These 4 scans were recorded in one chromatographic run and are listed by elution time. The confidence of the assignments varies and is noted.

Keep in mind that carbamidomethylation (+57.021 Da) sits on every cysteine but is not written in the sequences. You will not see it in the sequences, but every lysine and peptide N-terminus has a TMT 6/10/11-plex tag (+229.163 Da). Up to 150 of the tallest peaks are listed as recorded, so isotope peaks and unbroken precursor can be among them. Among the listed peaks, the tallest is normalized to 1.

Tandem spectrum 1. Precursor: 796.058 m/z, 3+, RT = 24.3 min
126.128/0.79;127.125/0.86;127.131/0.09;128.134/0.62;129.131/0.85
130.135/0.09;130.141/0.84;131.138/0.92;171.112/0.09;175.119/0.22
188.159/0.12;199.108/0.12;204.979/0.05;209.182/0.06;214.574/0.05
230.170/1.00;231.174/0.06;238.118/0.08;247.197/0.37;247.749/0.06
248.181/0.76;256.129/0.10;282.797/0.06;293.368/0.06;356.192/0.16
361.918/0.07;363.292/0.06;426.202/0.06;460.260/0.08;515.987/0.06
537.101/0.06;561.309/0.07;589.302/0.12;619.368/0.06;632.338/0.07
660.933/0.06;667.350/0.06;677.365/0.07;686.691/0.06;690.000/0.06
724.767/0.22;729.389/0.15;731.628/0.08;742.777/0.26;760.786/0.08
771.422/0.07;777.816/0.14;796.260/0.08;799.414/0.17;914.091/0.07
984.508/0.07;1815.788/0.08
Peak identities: y1 +R = 175.119; y6 = 632.338; y7 +P = 729.389; y10 +PGT = 984.508; b2 +TE = 460.260; b3 +E = 589.302; y3-NH3 = 356.192; b5-NH3 = 799.414; a3 = 561.309; intact tag = 230.170; tag reporter = 126.128; tag reporter = 127.125; tag reporter = 127.131; tag reporter = 128.134; tag reporter = 129.131; tag reporter = 130.135; tag reporter = 130.141; tag reporter = 131.138; intact tag isotope = 231.174
Best match: TEEARPS[Phospho]PAPGPGTPTGTPTR
Estimated probability: 85%
Protein match: TBC1 domain family member 10B (TBC1D10B, Q4KMP7) | Taxon: Homo sapiens | Neutral mass: 2385.152 Da

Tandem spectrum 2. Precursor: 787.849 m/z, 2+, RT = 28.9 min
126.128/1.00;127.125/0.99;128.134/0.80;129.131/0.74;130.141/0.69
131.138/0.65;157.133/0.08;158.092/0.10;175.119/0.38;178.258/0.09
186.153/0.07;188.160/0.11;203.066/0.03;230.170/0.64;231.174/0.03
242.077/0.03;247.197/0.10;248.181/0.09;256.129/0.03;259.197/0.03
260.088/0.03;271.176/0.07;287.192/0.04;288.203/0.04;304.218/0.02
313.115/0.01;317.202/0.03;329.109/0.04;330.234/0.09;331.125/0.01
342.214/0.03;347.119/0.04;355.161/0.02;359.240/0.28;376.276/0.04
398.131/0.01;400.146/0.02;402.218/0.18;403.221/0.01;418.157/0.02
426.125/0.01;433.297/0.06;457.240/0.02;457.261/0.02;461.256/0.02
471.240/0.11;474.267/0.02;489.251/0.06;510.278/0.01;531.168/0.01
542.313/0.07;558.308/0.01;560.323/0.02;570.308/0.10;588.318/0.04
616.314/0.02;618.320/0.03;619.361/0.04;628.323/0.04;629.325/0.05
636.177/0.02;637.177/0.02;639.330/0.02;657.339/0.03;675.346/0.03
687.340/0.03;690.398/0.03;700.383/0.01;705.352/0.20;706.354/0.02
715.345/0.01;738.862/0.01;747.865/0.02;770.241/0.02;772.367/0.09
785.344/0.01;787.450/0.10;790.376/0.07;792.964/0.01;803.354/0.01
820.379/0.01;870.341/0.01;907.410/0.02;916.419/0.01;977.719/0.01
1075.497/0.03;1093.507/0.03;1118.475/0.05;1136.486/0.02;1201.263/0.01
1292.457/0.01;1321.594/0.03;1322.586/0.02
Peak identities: y1 +R = 175.119; y2 +L = 288.203; y3 +A = 359.240; y4 +D = 474.267; y6 +GS = 618.320; y7 +S = 705.352; y8 +D = 820.379; b1 +G = 287.192; b2 +D = 402.218; b3 +S = 489.251; b4 +V = 588.318; b6 +S[Phospho]D = 870.341; y1-NH3 = 158.092; y2-NH3 = 271.176; y3-NH3 = 342.214; y4-NH3 = 457.240; y7-H2O = 687.340; y8-NH3 = 803.354; y11-H3PO4 = 1075.497; b3-H2O = 471.240; b4-H2O = 570.308; b5-H3PO4 = 657.339; b6-H3PO4 = 772.367; b8-H3PO4 = 916.419; b10-H3PO4 = 1118.475; a1 = 259.197; a3 = 461.256; a4 = 560.323; prec-H3PO4 2+ = 738.862; internal-DS = 203.066; internal-DSG-H2O = 242.077; internal-DSG = 260.088; internal-GSDA = 331.125; internal-DSGS = 347.119; intact tag = 230.170; tag reporter = 126.128; tag reporter = 127.125; tag reporter = 128.134; tag reporter = 129.131; tag reporter = 130.141; tag reporter = 131.138; intact tag isotope = 231.174; b2 isotope = 403.221; y7 isotope = 706.354
Best match: GDSVS[Phospho]DSGSDALR
Estimated probability: 65%
Alternative assignments: GDS[Phospho]VSDSGSDALR 30%
Protein match: Programmed cell death protein 4 (PDCD4, Q53EL6) | Taxon: Homo sapiens | Neutral mass: 1573.683 Da

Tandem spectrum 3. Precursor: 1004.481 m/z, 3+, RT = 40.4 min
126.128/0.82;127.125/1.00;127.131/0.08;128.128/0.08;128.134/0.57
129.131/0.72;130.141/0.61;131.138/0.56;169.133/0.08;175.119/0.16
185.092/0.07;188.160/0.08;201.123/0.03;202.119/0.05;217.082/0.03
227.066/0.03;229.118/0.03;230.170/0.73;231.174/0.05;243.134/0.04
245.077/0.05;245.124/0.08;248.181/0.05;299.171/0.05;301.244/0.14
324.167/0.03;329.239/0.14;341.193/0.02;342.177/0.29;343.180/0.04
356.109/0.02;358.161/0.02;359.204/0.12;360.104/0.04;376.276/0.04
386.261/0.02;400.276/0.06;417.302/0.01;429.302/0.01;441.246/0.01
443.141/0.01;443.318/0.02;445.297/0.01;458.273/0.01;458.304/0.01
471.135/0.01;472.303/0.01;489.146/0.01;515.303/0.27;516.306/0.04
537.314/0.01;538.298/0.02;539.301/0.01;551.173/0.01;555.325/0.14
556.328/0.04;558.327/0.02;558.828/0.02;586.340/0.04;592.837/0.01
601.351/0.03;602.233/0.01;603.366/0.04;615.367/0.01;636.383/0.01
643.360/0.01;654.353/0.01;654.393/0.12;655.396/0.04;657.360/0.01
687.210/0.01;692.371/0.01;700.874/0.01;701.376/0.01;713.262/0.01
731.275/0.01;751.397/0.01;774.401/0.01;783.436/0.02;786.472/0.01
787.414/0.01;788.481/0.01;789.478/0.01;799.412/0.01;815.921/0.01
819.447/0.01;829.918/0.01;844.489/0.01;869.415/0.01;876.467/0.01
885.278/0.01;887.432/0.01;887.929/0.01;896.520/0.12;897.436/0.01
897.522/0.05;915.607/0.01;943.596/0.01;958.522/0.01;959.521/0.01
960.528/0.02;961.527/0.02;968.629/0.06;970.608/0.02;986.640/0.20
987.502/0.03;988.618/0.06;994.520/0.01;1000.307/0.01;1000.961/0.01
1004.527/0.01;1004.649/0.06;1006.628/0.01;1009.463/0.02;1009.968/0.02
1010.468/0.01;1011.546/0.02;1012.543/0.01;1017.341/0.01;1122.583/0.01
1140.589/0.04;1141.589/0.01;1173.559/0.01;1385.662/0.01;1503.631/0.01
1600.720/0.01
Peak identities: y1 +R = 175.119; y3 +PS = 359.204; y4 +V = 458.273; y5 +P = 555.325; y6 +V = 654.393; y7 +E = 783.436; y8 +L = 896.520; y9 +D = 1011.546; y10 +E = 1140.589; y14 = 1600.720; b1 +V = 329.239; b2 +A = 400.276; b3 +D = 515.303; b4 +A = 586.340; b5 +K = 943.596; b5 2+ = 472.303; b7 2+ +GD = 558.327; y2-NH3 = 245.124; y3-H2O = 341.193; y3-NH3 = 342.177; y4-NH3 = 441.246; y5-H2O = 537.314; y5-NH3 = 538.298; y6-H2O = 636.383; y9-NH3 = 994.520; y10-H2O = 1122.583; b8-H3PO4 2+ = 592.837; b9-H3PO4 2+ = 657.360; b10-H3PO4 2+ = 700.874; b12-H3PO4 2+ = 829.918; b13-H3PO4 2+ = 887.432; b15-H3PO4 2+ = 1009.463; a1 = 301.244; a5 = 915.607; internal-PS = 185.092; internal-DL-CO = 201.123; internal-ES = 217.082; internal-ED-H2O = 227.066; internal-DL = 229.118; internal-LE = 243.134; internal-ED = 245.077; internal-EDL = 358.161; internal-DED = 360.104; internal-AK = 429.302; internal-EDED = 489.146; internal-DAKG = 601.351; internal-ADAK = 615.367; intact tag = 230.170; tag reporter = 126.128; tag reporter = 127.125; tag reporter = 127.131; tag reporter = 128.128; tag reporter = 128.134; tag reporter = 129.131; tag reporter = 130.141; tag reporter = 131.138; intact tag isotope = 231.174; y3-NH3 isotope = 343.180; b3 isotope = 516.306; y5-NH3 isotope = 539.301; y5 isotope = 556.328; b7 2+ isotope = 558.828; y6 isotope = 655.396; b10-H3PO4 2+ isotope = 701.376; b13-H3PO4 2+ isotope = 887.929; y8 isotope = 897.522; b15-H3PO4 2+ isotope = 1009.968; b15-H3PO4 2+ 2nd isotope = 1010.468; y9 isotope = 1012.543; y10 isotope = 1141.589
Best match: VADAKGDS[Phospho]ESEEDEDLEVPVPSR
Estimated probability: 98%
Protein match: cAMP-dependent protein kinase type II-alpha regulatory subunit (PRKAR2A, P13861) | Taxon: Homo sapiens | Neutral mass: 3010.421 Da

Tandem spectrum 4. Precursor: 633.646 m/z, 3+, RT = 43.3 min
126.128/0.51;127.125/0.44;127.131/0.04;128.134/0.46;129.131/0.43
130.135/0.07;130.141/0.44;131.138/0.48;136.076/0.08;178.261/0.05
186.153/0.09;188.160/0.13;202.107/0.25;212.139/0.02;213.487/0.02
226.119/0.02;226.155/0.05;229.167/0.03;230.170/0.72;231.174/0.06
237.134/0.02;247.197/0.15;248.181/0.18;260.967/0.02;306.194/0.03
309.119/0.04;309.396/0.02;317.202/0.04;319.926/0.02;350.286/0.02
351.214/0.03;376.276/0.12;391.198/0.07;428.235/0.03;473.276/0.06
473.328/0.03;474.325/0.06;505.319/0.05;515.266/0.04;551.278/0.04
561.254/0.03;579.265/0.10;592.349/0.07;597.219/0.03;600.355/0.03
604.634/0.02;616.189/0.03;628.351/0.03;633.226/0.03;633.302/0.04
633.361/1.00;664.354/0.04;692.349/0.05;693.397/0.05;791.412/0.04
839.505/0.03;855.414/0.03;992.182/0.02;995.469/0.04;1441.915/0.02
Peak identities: y1 +K = 376.276; y2 +E = 505.319; y3 +S = 592.349; y4 +T = 693.397; b3 +DM[Oxidation]S = 579.265; b4 +L = 692.349; b5 +Y = 855.414; b2-CH4SO = 428.235; b3-CH4SO = 515.266; b3-H2O = 561.254; b4-CH4SO = 628.351; b5-CH4SO = 791.412; b7-H3PO4 = 995.469; a1 = 317.202; a4 = 664.354; Imm-Y = 136.076; intact tag = 230.170; tag reporter = 126.128; tag reporter = 127.125; tag reporter = 127.131; tag reporter = 128.134; tag reporter = 129.131; tag reporter = 130.135; tag reporter = 130.141; tag reporter = 131.138; intact tag isotope = 231.174
Best match: DM[Oxidation]SLYAS[Phospho]LTSEK
Estimated probability: 98%
Protein match: Microtubule-associated protein 1B (MAP1B, P46821) | Taxon: Homo sapiens | Neutral mass: 1897.916 Da

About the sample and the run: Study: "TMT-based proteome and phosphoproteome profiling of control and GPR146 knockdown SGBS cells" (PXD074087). Organism of origin: Homo sapiens. The study asks how the orphan receptor GPR146 shapes protein abundance and phosphorylation signalling in human SGBS preadipocytes. Control and GPR146 knockdown cells (three replicates each) were multiplexed with TMT6plex and analysed as total proteome input and as TiO2-enriched phosphopeptides, each fractionated by high-pH reversed phase. Experimental condition: strain: SGBS; material: preadipocyte cells; extract: TiO2-enriched phosphopeptides; multiplexed conditions: control and GPR146 knockdown, 3 replicates each. For digestion, trypsin was used. Fragmentation was carried out by HCD, with Orbitrap Fusion Lumos as the instrument.